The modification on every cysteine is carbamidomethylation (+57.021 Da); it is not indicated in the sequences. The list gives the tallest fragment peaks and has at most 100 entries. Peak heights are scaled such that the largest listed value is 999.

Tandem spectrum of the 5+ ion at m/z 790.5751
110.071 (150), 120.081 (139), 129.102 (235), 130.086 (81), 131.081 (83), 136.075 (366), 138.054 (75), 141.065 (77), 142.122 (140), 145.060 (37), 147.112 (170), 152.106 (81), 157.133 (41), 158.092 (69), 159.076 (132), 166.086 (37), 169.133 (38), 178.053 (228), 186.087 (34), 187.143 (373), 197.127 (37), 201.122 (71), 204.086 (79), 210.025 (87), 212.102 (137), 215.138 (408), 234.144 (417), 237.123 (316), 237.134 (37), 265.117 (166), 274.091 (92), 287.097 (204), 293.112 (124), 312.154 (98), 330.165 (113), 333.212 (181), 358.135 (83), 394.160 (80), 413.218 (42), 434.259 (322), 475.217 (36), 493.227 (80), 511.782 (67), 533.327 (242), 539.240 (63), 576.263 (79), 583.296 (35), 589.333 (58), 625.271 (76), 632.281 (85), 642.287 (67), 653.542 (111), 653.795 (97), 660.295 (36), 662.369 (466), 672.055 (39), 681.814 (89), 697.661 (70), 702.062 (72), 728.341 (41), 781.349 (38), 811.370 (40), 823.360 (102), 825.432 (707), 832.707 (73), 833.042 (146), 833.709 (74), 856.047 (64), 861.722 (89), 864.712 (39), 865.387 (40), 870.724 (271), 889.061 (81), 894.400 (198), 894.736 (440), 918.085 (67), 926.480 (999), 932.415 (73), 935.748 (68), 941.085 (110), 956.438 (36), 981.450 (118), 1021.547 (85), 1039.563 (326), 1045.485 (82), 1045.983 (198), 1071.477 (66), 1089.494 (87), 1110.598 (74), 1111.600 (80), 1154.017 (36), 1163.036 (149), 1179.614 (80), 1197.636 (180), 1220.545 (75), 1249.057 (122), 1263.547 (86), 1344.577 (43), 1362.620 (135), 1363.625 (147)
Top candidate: LTDQNQDRYEVPHEHVQ(deam)SFNGNAASALTYEVTVSK
ID confidence: low, 45%
Other candidates: LTDQNQDRYEVPHEHVQSFN(deam)GNAASALTYEVTVSK [very low, 30%]; LTDQNQDRYEVPHEHVQSFNGN(deam)AASALTYEVTVSK [very low, 5%]
Protein: Maltase-glucoamylase (MGAM, A0A3Q2LDB5); Position in protein: 215-249; Neutral mass: 3947.839 Da
Ions assigned, assuming the first: 147.112 = y1, 234.144 = y2, 333.212 = y3, 434.259 = y4, 533.327 = y5, 662.369 = y6, 825.432 = y7, 413.218 = y7^2+, 926.480 = y8, 1039.563 = y9, 1110.598 = y10, 1197.636 = y11, 215.138 = b2, 330.165 = b3, 1263.547 = b10, 632.281 = b10^2+, 1362.620 = b11, 681.814 = b11^2+, 981.450 = b16^2+, 1045.983 = b17^2+, 1089.494 = b18^2+, 1163.036 = b19^2+, 832.707 = b21^3+, 870.724 = b22^3+, 894.400 = b23^3+, 918.085 = b24^3+, 129.102 = y1-H2O, 130.086 = y1-NH3, 1021.547 = y9-H2O, 1179.614 = y11-H2O, 197.127 = b2-H2O, 312.154 = b3-H2O, 1154.017 = b19-H2O^2+, 187.143 = a2, 131.081 = internal AS-CO, 141.065 = internal AS-H2O, 158.092 = internal NA-CO, 159.076 = internal AS, 186.087 = internal NA, 201.122 = internal VT, 237.123 = internal TY-CO, 237.134 = internal HV, 265.117 = internal TY, 293.112 = internal YE, 358.135 = internal DQN, 394.160 = internal TYE, 493.227 = internal TYEV, 110.071 = immonium H, 120.081 = immonium F, 136.075 = immonium Y, 833.042 = b21^3+ isotope, 894.736 = b23^3+ isotope, 1111.600 = y10 isotope, 1363.625 = b11 isotope

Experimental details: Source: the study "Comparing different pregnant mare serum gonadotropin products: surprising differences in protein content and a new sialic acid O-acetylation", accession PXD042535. Derived from Equus caballus. Sample conditions: material: pregnant mare serum gonadotropin product; product: company A. Proteins were subjected to digestion with trypsin. Source instrument: Q Exactive.